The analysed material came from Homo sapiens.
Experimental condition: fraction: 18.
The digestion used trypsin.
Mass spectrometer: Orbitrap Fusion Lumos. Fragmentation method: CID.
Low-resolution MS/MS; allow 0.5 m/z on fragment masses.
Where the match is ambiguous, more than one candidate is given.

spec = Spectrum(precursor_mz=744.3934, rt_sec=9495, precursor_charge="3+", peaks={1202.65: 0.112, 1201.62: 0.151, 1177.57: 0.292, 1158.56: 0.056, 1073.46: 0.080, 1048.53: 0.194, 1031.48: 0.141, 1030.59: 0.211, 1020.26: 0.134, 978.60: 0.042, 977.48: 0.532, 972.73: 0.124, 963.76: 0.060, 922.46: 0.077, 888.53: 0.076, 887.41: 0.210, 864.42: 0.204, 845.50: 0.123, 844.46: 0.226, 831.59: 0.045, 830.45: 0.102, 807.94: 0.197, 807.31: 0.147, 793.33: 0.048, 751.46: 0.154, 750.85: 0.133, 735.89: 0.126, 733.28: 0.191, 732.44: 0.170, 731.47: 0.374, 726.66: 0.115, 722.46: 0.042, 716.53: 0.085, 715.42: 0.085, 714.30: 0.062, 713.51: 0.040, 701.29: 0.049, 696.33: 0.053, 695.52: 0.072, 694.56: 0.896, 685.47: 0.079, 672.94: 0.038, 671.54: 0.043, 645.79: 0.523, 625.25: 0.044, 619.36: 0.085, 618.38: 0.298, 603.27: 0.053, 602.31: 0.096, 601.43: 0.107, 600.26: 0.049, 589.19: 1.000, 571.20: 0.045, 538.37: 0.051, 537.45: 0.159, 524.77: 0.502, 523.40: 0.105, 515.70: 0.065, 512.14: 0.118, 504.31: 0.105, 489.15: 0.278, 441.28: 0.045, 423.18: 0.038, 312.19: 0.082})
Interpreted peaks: 504.31 is y4, 618.38 is y5 +N, 731.47 is y6 +I, 844.46 is y7 +L, 1030.59 is y8 +W, 515.70 is y8^2, 1158.56 is y9 +Q, 672.94 is y10^2 +W, 701.29 is y11^2 +G, 715.42 is b5, 830.45 is b6 +D, 887.41 is b7 +G, 1073.46 is b8 +W, 537.45 is b8^2, 1201.62 is b9 +Q, 601.43 is b9^2, 694.56 is b10^2 +W, 750.85 is b11^2 +L, 864.42 is b13^2 +IN, 972.73 is b15^2 +DT, 600.26 is y5-H2O, 713.51 is y6-H2O, 714.30 is y6-NH3, 685.47 is b10-H2O^2, 1020.26 is b16-H2O^2, 619.36 is y5+i, 732.44 is y6+i, 831.59 is b6+i, 845.50 is y7+i, 888.53 is b7+i, 1031.48 is y8+i, 1202.65 is b9+i
Call: [TMT6plex]-GDTVIDGWQWLINDTLR 99%
Modifications: a TMT 6/10/11-plex tag on the N-terminus; Chemical formula: C98[13C]4H156N25[15N]O30; Monoisotopic mass: 2230.1585 Da; Share of listed intensity explained: 47%; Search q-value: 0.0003; Protein match: Tubulin-specific chaperone D (TBCD, Q9BTW9); Position in protein: 696-712; Order not fixed by the main ion series: G1-I5, D14-T15, L16-R17